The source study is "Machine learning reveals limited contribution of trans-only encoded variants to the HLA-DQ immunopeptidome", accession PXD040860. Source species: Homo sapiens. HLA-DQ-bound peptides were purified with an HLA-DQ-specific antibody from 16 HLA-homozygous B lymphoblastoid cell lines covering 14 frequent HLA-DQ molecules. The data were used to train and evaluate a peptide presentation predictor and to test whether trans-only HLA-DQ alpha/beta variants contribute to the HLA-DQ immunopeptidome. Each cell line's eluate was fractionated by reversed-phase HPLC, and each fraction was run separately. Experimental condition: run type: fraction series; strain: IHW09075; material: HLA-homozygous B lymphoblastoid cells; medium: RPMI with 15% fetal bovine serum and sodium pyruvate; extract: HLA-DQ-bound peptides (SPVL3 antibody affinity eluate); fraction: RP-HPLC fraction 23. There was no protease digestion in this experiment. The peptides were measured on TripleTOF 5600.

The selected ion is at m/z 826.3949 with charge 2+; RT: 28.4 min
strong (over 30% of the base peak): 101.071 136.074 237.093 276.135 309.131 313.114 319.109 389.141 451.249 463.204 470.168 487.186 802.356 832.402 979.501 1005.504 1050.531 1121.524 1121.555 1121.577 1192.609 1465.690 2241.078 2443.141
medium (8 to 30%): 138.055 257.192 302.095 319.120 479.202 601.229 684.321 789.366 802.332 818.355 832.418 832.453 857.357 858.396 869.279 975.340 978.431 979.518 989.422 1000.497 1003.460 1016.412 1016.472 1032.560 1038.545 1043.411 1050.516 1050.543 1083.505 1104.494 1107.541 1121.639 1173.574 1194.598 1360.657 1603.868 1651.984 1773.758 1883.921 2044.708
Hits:
1. WSDAAAAFAGLSREEA, probability 90%
Modifications: none
Formula: C72H106N20O25
Theoretical neutral mass: 1650.7638 Da
Precursor mass error: +6.9 ppm
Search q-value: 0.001
From protein: L-amino-acid oxidase (IL4I1, Q96RQ9)
Protein's organism: Homo sapiens
Observed mass: 1650.775 Da
Fragment matches: b3 at 389.141; b8-H2O at 802.356; y8 at 832.418; y9 at 979.501; y10 at 1050.516; y11 at 1121.555; y12 at 1192.609; y14-H2O at 1360.657; y15 at 1465.690